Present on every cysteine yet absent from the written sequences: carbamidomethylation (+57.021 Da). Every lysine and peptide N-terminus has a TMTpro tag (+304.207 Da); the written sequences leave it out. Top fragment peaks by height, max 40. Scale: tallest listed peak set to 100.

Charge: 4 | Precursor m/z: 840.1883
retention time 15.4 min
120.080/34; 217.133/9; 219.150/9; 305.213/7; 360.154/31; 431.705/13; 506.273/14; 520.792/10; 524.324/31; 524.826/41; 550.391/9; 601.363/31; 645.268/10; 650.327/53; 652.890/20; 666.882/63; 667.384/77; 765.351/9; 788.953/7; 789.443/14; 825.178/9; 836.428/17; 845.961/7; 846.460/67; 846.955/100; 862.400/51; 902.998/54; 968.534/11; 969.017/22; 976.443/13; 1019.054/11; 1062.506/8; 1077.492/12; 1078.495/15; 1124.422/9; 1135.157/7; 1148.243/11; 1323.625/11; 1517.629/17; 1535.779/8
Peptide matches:
1. YFKPGMPFDLMVFVTNPDGSPAYR (0.99)
Modifications: only the fixed ones; Calculated monoisotopic mass: 3356.7223 Da; Matched intensity: 74%; Cleavages seen: 13 of 23; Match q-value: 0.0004; Protein's organism: Homo sapiens; Observed mass: 3356.724 Da; Stretches of unproven order: Y1-K3, P4-G5, P7-F8, M11-V12, F13-V14, G19-S20, P21-R24
Peak identities:
120.080/34 (F immonium); 217.133/9 (none); 219.150/9 (none); 305.213/7 (cleaved tag); 360.154/31 (int PFD); 431.705/13 (y8^2); 506.273/14 (y4); 520.792/10 (none); 524.324/31 (b3^2); 524.826/41 (none); 550.391/9 (none); 601.363/31 (b5^2); 645.268/10 (int PGMPFD); 650.327/53 (y6); 652.890/20 (none); 666.882/63 (b6^2); 667.384/77 (b6^2 isotope); 765.351/9 (y7); 788.953/7 (b8^2); 789.443/14 (none); 825.178/9 (none); 836.428/17 (none); 845.961/7 (none); 846.460/67 (b9^2); 846.955/100 (b9^2 isotope); 862.400/51 (y8); 902.998/54 (b10^2); 968.534/11 (none); 969.017/22 (none); 976.443/13 (y9); 1019.054/11 (none); 1062.506/8 (none); 1077.492/12 (y10); 1078.495/15 (y10 isotope); 1124.422/9 (none); 1135.157/7 (none); 1148.243/11 (none); 1323.625/11 (y12); 1517.629/17 (none); 1535.779/8 (none)

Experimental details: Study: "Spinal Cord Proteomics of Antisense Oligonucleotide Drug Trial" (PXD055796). This one is from Homo sapiens. Sample details: run type: fraction series; material: spinal cord tissue; extract: high-pH reversed-phase peptide fraction; fraction: 49. Proteolysis: trypsin. Fragment spectra were generated by HCD and measured on Orbitrap Astral.